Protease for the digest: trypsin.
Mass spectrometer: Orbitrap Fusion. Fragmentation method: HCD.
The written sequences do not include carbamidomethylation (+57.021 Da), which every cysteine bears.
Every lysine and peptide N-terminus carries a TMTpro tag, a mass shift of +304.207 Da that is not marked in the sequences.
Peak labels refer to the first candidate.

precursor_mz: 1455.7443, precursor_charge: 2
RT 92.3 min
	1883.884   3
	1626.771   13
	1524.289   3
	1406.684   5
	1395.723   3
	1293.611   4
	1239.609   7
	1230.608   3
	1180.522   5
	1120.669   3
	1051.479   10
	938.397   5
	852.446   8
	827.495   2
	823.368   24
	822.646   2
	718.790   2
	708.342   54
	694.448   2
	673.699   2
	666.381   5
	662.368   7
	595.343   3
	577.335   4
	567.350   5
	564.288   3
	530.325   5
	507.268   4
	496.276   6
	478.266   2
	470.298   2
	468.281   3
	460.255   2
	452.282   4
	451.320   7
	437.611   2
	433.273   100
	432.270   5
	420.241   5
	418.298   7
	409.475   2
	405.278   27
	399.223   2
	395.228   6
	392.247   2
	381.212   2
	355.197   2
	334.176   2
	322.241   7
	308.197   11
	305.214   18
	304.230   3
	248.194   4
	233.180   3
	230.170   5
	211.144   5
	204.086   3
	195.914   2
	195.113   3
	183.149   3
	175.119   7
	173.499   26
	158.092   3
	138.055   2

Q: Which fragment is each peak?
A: 175.119 y1, 507.268 y4, 564.288 y5, 708.342 y7, 823.368 y8, 938.397 y9, 1051.479 y10, 1180.522 y11, 1293.611 y12, 1406.684 y13, 1626.771 y15, 1883.884 y18, 1239.609 y24^2, 433.273 b1, 530.325 b2, 827.495 b5, 158.092 y1-NH3, 1230.608 y24-H2O^2, 405.278 a1, 183.149 internal PL-CO, 195.113 internal PP, 211.144 internal PL, 308.197 internal PPL, 334.176 internal GYI, 395.228 internal PPLS, 399.223 internal PLST, 496.276 internal PPLST, 595.343 internal PPLSTV, 305.214 intact tag

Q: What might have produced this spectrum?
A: QPPLSTVAADGYILELDDGSGGQFR, probability 99%

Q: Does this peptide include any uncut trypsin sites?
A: It has none.

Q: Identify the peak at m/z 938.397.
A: Assignment for m/z 938.397: y9, i.e. the last 9 residues (DDGSGGQFR), charge 1+.